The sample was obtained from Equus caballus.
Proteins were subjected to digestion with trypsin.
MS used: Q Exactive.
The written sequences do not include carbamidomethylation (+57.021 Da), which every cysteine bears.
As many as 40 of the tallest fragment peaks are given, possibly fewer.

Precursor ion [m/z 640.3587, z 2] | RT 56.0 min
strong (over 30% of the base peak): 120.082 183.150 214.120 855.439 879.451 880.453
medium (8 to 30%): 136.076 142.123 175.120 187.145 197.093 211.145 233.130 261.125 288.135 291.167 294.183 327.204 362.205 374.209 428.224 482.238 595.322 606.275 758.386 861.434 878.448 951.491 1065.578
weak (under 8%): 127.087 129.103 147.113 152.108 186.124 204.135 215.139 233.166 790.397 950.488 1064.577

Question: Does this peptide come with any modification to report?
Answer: No, none to report.

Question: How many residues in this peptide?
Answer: Length: 11 residues.

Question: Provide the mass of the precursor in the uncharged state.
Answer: (m/z − 1.00728) × 2 = 1278.703 Da.

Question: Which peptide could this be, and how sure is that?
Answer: {"LTPIPYIYGSR": "confident"}

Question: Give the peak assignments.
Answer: 136.08 (immonium Y), 175.12 (y1), 187.15 (a2), 215.14 (b2), 294.18 (b3-H2O), 374.21 (internal IPY), 428.22 (y7++), 482.24 (y4), 595.32 (y5), 758.39 (y6), 855.44 (y7), 951.49 (y8-NH3), 1065.58 (y9)

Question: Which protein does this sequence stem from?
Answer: Glucose-6-phosphate 1-dehydrogenase (G6PD, F7DMG5), residues 517 to 527.